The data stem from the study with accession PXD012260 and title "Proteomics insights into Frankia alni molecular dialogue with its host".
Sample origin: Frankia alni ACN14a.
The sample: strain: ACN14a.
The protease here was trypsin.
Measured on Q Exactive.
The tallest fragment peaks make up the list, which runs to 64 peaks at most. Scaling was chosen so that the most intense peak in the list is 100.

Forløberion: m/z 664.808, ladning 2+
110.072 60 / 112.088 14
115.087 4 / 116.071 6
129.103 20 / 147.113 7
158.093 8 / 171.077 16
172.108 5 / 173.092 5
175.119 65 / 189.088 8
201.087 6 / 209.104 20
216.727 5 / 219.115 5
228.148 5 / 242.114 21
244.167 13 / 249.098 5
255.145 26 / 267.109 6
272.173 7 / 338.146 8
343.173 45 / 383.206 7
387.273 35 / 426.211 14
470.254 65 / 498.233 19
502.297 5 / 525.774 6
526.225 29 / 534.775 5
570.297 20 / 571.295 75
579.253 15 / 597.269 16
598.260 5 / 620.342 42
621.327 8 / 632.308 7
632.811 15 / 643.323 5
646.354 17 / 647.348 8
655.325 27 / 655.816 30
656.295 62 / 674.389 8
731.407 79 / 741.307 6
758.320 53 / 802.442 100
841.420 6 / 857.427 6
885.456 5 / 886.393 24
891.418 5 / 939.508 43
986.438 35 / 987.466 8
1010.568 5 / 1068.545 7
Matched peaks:
y(1) +R 175.119
y(7) 571.295
y(11) 986.438
b(2) +RA 228.148
b(3) +D 343.173
b(7) 758.320
b(9) +GA 886.393
y(1)-NH3 158.093
y(5)-NH3 426.211
b(7)-NH3 741.307
prec-NH3++ 656.295
immonium R-NH3 112.088
Ranked matches:
1) RADGGWDGAPGGGR (good)
Chemical formula: C54H81N21O19
Monoisotopic mass: 1327.6018 Da
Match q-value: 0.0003
Source protein: non-specific serine/threonine protein kinase (FRAAL4415, Q0RHH0)
Observed mass: 1327.601 Da
Probably co-isolated: STAEHAGTADLVR [z=2] - b(2) 189.088, y(3) 387.273, y(4) 502.297, b(5) 526.225, y(7) 731.407, y(8) 802.442, y(9) 939.508, y(10) 1068.545